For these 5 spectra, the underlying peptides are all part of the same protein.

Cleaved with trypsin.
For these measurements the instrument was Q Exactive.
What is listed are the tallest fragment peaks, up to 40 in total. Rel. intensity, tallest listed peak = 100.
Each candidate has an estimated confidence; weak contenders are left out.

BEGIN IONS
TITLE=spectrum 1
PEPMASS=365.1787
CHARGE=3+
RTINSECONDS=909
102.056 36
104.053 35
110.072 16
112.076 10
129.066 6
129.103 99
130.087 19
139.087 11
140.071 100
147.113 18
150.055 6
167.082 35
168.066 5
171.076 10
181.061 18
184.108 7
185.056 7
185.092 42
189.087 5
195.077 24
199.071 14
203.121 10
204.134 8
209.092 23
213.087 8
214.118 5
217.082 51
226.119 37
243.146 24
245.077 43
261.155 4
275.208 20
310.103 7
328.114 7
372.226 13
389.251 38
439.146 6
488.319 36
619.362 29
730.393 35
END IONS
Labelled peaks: y1 +K (147.113) | y2 +K (275.208) | y3 +N (389.251) | y4 +V (488.319) | y5 +M (619.362) | y1-H2O (129.103) | y1-NH3 (130.087) | y3-NH3 (372.226) | y6-H2O (730.393) | b2-H2O (213.087) | b3-H2O (328.114) | a1 (102.056) | M immonium (104.053)
What it could be: {"ETDEMVNKK": 0.99}

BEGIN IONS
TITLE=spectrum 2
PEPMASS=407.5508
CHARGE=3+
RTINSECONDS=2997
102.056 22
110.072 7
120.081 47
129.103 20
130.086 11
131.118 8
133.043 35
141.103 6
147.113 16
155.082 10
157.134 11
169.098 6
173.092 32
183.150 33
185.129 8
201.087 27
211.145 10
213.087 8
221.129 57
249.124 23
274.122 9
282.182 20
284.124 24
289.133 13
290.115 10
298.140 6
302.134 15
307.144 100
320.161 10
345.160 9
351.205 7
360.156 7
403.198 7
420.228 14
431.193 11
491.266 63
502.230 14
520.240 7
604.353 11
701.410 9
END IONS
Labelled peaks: y1 +K (147.113) | y2 +C(+57.02) (307.144) | y3 +L (420.228) | y4 +A (491.266) | y5 +I (604.353) | y6^2+ +P (351.205) | b2 +AE (201.087) | b3 +T (302.134) | b5 +FA (520.240) | y1-H2O (129.103) | y1-NH3 (130.086) | y2-H2O (289.133) | y2-NH3 (290.115) | y3-NH3 (403.198) | b3-H2O (284.124) | b4-H2O (431.193) | b5-H2O (502.230) | a2 (173.092) | AP-CO internal (141.103) | IA-CO internal (157.134) | AP internal (169.098) | PI-CO internal (183.150) | IA internal (185.129) | PI internal (211.145) | TF-CO internal (221.129) | TF internal (249.124) | LC(+57.02) internal (274.122) | API internal (282.182) | TFA internal (320.161) | ALC(+57.02) internal (345.160) | E immonium (102.056) | F immonium (120.081) | C(cam) immonium (133.043)
What it could be: {"AETFAPIALC(+57.02)K": 0.99}

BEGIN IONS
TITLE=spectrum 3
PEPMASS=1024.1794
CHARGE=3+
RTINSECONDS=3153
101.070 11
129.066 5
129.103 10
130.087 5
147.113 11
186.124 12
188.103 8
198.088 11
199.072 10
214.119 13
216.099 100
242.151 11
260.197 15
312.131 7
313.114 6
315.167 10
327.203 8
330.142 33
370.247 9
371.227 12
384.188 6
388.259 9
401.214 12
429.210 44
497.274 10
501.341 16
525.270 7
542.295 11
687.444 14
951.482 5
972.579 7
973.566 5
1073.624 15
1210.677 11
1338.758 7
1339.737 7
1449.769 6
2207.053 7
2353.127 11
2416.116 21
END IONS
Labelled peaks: y1 +K (147.113) | y2 +L (260.197) | y3 +Q (388.259) | y4 +L (501.341) | y6 +SV (687.444) | y9 +GEV (972.579) | y10 +T (1073.624) | y11 +H (1210.677) | b2 +NT (216.099) | b3 +N (330.142) | b4 +V (429.210) | b5 +L (542.295) | y1-H2O (129.103) | y1-NH3 (130.087) | y3-H2O (370.247) | y3-NH3 (371.227) | y14-NH3 (1449.769) | b2-H2O (198.088) | b2-NH3 (199.072) | b3-H2O (312.131) | b3-NH3 (313.114) | b5-NH3 (525.270) | a2 (188.103) | a4 (401.214) | GA internal (129.066) | NV-CO internal (186.124) | NV internal (214.119) | LQ internal (242.151) | TNV internal (315.167) | NVL internal (327.203) | Q immonium (101.070)
What it could be: {"NTNVLLGAQNM(+15.99)STDEQGAHTGEVSVLQLK": 0.99}

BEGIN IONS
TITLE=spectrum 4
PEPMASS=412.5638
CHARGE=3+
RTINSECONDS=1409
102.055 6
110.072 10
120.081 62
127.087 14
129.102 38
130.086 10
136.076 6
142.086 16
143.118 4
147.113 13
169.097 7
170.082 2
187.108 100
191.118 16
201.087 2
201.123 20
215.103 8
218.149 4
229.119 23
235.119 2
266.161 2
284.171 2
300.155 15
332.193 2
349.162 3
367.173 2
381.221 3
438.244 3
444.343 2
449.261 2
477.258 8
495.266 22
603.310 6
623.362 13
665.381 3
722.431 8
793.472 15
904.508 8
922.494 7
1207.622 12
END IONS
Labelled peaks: y1 +K (147.113) | y2 +H (284.171) | y3 +P (381.221) | y3^2+ (191.118) | y4 +G (438.244) | y5 +G (495.266) | y6 +K (623.362) | y7 +V (722.431) | y8 +A (793.472) | b2 +DV (215.103) | y1-H2O (129.102) | y1-NH3 (130.086) | y2-H2O (266.161) | y9-H2O (904.508) | a2 (187.108) | EA internal (201.087) | VE-CO internal (201.123) | VE internal (229.119) | PH internal (235.119) | VEA internal (300.155) | GGPH internal (349.162) | E immonium (102.055) | H immonium (110.072)
What it could be: {"DVVEAVKGGPHK": 0.99}

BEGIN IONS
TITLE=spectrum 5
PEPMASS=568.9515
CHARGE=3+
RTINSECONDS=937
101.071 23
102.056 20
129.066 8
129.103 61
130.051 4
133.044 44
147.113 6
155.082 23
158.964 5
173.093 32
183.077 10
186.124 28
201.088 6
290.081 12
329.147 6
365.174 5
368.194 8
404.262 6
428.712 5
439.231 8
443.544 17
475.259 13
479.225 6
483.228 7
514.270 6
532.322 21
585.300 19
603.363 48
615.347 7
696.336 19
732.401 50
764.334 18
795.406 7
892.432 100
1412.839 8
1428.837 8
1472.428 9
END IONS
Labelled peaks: y1 +K (147.113) | y3 +TR (404.262) | y4 +Q (532.322) | y5 +A (603.363) | y6 +E (732.401) | y7 +C(+57.02) (892.432) | b2 +EA (201.088) | y1-H2O (129.103) | b2-H2O (183.077) | b4-H2O (368.194) | b5-H2O (439.231) | b7-H2O (696.336) | b8-H2O (795.406) | a1 (102.056) | a2 (173.093) | AG internal (129.066) | GK internal (186.124) | C(+57.02)E internal (290.081) | AEQ internal (329.147) | Q immonium (101.071) | C(cam) immonium (133.044)
What it could be: {"EAGKAEQVC(+57.02)EAQTRK": 0.99}

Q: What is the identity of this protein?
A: Triosephosphate isomerase (tpiA, A0A0B7GU76, Treponema phagedenis).

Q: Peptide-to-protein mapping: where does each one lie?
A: DVVEAVKGGPHK (25-36), NTNVLLGAQNMSTDEQGAHTGEVSVLQLK (55-83), ETDEMVNKK (103-111), EAGKAEQVCEAQTRK (134-148), AETFAPIALCK (239-249).

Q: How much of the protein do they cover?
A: covered=76; length=249 residues; coverage=31%